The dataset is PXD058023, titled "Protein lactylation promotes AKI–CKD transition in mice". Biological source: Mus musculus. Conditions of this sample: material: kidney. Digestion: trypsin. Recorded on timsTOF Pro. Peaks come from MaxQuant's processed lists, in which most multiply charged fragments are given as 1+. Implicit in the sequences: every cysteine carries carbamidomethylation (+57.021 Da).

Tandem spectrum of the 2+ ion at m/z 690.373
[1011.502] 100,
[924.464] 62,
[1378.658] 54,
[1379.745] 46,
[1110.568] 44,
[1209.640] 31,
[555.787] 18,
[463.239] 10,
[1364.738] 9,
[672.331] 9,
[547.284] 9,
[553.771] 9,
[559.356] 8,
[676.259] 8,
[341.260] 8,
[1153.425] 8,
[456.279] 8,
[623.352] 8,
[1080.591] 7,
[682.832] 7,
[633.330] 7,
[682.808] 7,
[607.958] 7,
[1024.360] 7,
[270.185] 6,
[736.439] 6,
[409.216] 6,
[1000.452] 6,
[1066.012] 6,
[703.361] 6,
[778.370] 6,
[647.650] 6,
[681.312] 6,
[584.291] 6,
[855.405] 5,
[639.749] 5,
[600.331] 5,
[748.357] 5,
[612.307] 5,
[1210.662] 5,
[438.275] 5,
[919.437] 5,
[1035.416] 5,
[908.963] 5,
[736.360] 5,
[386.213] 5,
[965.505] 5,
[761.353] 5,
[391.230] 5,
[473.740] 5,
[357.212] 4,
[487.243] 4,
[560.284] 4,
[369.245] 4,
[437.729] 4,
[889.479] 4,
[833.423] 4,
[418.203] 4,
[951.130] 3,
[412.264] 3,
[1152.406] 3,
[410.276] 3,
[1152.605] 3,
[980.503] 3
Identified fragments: 1011.502 = y8; 924.464 = y7; 1379.745 = parent; 1110.568 = y9; 1209.640 = y10; 555.787 = y9²⁺; 547.284 = y9-NH3²⁺; 456.279 = b5; 270.185 = b3; 681.312 = y5-H2O; 584.291 = y4; 438.275 = b5-H2O; 369.245 = b4
Candidates, best first:
  GLVVSPKDYSTK(hib) (confidence 0.35)
Neutral mass: 1378.731 Da